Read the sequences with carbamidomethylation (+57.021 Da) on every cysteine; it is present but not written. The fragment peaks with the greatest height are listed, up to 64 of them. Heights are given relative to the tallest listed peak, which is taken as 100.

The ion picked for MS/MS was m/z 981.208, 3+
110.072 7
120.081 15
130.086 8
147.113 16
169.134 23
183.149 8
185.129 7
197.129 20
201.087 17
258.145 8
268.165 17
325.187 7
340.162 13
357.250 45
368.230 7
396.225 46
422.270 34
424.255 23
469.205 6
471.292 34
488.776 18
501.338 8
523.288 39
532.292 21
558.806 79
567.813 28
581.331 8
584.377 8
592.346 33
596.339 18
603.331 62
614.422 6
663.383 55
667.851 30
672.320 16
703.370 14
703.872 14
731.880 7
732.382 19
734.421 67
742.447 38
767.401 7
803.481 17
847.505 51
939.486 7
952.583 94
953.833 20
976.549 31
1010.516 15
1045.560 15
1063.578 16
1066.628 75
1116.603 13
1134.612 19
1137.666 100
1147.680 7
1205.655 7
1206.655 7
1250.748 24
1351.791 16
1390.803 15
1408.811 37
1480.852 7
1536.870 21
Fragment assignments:
- y1, 147.113
- y3, 357.250
- y4, 471.292
- y5, 584.377
- y7, 742.447
- y9, 952.583
- y10, 1066.628
- y11, 1137.666
- y12, 1250.748
- y13, 1351.791
- y14, 1408.811
- y16, 1536.870
- b2, 197.129
- b3, 268.165
- b4, 396.225
- b6, 592.346
- b7, 663.383
- b8, 734.421
- b9, 847.505
- b10, 976.549
- b11, 1063.578
- b12, 1134.612
- b13, 1205.655
- y1-NH3, 130.086
- y14-H2O, 1390.803
- b11-H2O, 1045.560
- b12-H2O, 1116.603
- a2, 169.134
- a4, 368.230
- int(AL), 185.129
- int(AE), 201.087
- int(QPV), 325.187
- int(PVAALE), 581.331
- int(PLGTLN), 596.339
- b13 iso1, 1206.655
Candidates, best first:
- PVAQPVAALESAAEAGAGTLANPLGTLNPLK: 0.99
PTMs: none
Elemental formula: C130H217N35O42
Cleavages seen: 23 of 30
Protein match: Secretoglobin family 3A member 1 (SCGB3A1, Q96QR1)
Position in protein: 28-58
Protein's organism: Homo sapiens
Neutral mass: 2940.602 Da
Stretches of unproven order: P1-V2, P5-V6, E14-A15, G16-A17, P23-L24, G25-T26, P29-L30

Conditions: The sample was sourced from Homo sapiens. Recorded for this sample: material: saliva; clinical group: healthy. Digestion: trypsin. For these spectra the fragmentation method was HCD.